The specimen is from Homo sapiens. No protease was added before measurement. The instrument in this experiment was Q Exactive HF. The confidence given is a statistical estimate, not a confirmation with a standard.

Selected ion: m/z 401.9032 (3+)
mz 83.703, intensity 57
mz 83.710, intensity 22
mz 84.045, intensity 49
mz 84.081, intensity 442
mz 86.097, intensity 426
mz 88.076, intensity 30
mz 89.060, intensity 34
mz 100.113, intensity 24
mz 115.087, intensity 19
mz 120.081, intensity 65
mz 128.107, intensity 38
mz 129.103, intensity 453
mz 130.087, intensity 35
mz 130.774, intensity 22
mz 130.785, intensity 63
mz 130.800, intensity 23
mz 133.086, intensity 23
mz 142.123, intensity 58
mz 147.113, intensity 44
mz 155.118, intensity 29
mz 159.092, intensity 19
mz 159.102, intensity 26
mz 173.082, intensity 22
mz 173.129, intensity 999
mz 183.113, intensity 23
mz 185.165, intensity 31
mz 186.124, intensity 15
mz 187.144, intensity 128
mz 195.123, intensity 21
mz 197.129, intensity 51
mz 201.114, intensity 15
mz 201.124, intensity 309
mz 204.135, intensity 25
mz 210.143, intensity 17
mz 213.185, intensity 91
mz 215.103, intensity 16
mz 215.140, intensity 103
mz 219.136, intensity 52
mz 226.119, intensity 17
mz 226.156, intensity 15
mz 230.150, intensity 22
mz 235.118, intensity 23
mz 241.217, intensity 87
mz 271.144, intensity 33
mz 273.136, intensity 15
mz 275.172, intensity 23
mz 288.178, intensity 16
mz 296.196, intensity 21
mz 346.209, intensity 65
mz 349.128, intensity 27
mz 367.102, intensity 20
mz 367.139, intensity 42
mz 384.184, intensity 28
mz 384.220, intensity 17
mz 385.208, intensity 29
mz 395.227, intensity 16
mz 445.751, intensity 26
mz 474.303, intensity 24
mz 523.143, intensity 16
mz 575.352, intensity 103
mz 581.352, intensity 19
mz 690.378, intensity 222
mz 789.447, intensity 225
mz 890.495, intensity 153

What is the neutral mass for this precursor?
In daltons, 1202.688, from (m/z − 1.00728) × 3.

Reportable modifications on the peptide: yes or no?
No, nothing to report.

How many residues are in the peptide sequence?
Number of residues: 12.

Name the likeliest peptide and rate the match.
#1 TVITVDTKAAGK, 0.99

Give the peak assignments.
147.11: y1
204.14: y2
275.17: y3
346.21: y4
474.30: y5
575.35: y6
288.18: y6 2+
690.38: y7
789.45: y8
395.23: y8 2+
890.50: y9
445.75: y9 2+
201.12: b2
129.10: y1-H2O
130.09: y1-NH3
186.12: y2-H2O
183.11: b2-H2O
296.20: b3-H2O
173.13: a2
187.14: int(IT-CO)
197.13: int(IT-H2O)
215.10: int(VD)
215.14: int(IT)
230.15: int(TK)
84.08: Imm-K-NH3
86.10: Imm-L/I

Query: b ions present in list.
b2.

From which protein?
Filamin-A (FLNA, P21333), residues 1670 to 1681.

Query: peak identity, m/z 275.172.
m/z 275.172 = y3; the last 3 residues (AGK), charge 1+.